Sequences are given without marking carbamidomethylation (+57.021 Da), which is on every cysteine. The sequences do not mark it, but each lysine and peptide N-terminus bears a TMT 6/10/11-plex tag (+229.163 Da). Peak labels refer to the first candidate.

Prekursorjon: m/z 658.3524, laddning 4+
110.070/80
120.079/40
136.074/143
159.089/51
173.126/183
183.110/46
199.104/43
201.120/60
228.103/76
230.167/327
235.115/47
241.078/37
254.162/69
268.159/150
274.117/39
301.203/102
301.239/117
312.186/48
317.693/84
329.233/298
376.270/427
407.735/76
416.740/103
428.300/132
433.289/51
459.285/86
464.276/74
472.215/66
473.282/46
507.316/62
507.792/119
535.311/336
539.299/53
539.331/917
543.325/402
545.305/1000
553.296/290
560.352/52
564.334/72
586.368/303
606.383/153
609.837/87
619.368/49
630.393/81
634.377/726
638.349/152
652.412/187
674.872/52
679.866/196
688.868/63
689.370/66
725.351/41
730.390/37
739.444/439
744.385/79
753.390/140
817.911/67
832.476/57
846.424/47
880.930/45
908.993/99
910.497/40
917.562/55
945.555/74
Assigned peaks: 376.270 (y1) | 539.331 (y2) | 652.412 (y3) | 739.444 (y4) | 301.203 (b1) | 535.311 (b3) | 268.159 (b3++) | 634.377 (b4) | 317.693 (b4++) | 832.476 (b6) | 416.740 (b6++) | 945.555 (b7) | 473.282 (b7++) | 553.296 (b8++) | 609.837 (b9++) | 638.349 (b10++) | 688.868 (b11++) | 753.390 (b12++) | 817.911 (b13++) | 846.424 (b14++) | 407.735 (b6-H2O++) | 464.276 (b7-H2O++) | 679.866 (b11-H2O++) | 744.385 (b12-H2O++) | 880.930 (b15-H2O++) | 507.316 (a3) | 606.383 (a4) | 917.562 (a7) | 173.126 (internal-SI-CO) | 183.110 (internal-SI-H2O) | 199.104 (internal-PT) | 201.120 (internal-SI) | 235.115 (internal-PH) | 274.117 (internal-IC) | 312.186 (internal-PTI) | 472.215 (internal-PTIC) | 110.070 (H immonium) | 136.074 (Y immonium) | 230.167 (whole tag) | 689.370 (b11++ iso1)
Leading candidate: APHVPTICLGTEEGSISIYK 99%
Molecular formula: C112[13C]8H194N26[15N]2O35S
Calculated mass: 2629.4191 Da
Matched intensity: 66%
Bond coverage: 16 of 19
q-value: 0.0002
Protein: Rho guanine nucleotide exchange factor 10 (Arhgef10, Q8C033)
Location: 962-981
Protein's organism: Mus musculus
Precursor neutral mass: 2629.380 Da

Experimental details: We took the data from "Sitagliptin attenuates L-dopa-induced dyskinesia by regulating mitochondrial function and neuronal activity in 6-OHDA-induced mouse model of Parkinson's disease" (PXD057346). Biological source: Mus musculus. The sample: run type: fraction series; material: striatum; mixed conditions: vehicle + L-dopa and sitagliptin + L-dopa; fraction: fraction 09. Proteins were proteolysed with trypsin. Instrument and fragmentation method: Orbitrap Exploris 240, HCD.